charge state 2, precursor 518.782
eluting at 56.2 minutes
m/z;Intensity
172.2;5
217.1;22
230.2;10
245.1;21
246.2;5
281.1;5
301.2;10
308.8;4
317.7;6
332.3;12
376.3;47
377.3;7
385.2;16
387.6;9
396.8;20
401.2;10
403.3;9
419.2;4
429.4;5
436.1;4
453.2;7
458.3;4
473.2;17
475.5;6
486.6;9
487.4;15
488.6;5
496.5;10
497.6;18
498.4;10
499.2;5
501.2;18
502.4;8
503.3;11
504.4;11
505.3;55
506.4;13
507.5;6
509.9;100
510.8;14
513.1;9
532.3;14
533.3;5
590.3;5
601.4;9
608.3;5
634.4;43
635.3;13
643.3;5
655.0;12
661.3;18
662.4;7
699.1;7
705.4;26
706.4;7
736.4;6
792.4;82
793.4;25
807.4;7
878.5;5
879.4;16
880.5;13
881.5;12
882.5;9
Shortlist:
  MLSAEEK[TMT6plex]	99%
Formula: C41[13C]4H78N9[15N]O15S | Theoretical neutral mass: 1035.5473 Da | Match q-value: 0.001 | Protein's organism: Bos taurus
Fragment matches:
* 509.9 = prec-H2O++
* 792.4 = y(5)+
* 505.3 = y(2)+
* 376.3 = y(1)+
* 634.4 = y(3)+
* 705.4 = y(4)+
* 793.4 = y(5)+ iso1
* 217.1 = a(2)+
* 245.1 = b(2)+
* 396.8 = y(5)++
* 661.3 = b(6)+
* 385.2 = b(4)-H2O+
* 532.3 = b(5)+
* 635.3 = y(3)+ iso1
* 506.4 = y(2)+ iso1
* 332.3 = b(3)+
* 403.3 = b(4)+
* 453.2 = y(6)++
* 377.3 = y(1)+ iso1
* 706.4 = y(4)+ iso1
* 662.4 = b(6)+ iso1
* 643.3 = b(6)-H2O+
* 533.3 = b(5)+ iso1

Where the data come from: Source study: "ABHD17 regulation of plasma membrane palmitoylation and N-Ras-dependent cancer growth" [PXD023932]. Organism: Homo sapiens. Recorded for this sample: strain: OCI-AML3; material: cells. The proteins had been digested by trypsin. Fragmentation method: CID. Fragment m/z values are accurate only to about 0.5.